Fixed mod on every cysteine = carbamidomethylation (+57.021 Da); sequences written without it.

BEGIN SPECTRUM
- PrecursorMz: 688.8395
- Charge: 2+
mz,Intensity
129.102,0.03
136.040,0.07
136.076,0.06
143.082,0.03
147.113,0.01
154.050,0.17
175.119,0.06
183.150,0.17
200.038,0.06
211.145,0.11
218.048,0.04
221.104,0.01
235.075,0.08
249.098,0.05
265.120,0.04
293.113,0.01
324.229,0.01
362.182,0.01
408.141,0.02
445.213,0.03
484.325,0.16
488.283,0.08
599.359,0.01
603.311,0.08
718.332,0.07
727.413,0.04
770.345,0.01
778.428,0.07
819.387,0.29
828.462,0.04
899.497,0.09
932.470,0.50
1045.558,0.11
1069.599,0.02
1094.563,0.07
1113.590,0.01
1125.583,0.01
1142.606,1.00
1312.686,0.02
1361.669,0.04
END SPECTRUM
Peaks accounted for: y1 +R (175.119), y4 +IAE (488.283), y5 +D (603.311), y6 +D (718.332), y7 +T (819.387), y8 +L (932.470), y9 +I (1045.558), y10 +P (1142.606), b2 +SM[Oxidation] (235.075), b4 +PI (445.213), y10-NH3 (1125.583), internal PI-CO (183.150), internal PI (211.145), internal PIL (324.229)
Best candidate: SM[Oxidation]PILTDDIAER - 99%
Precursor error: -0.6 ppm | Explained intensity: 68% | Cleavages seen: 8 of 11 | Order not fixed by the main ion series: S1-M2, I9-E11

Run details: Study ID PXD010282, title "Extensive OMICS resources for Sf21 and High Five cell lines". Organisms in this study: Spodoptera frugiperda and Trichoplusia ni. The sample: strain: High Five; material: cells; extract: tryptic peptides, high pH reversed-phase prefractionated; method: MaxQuant Andromeda peak list, HCD FTMS. The digestion used trypsin. The software merged each recognised isotope cluster into one peak at charge 1.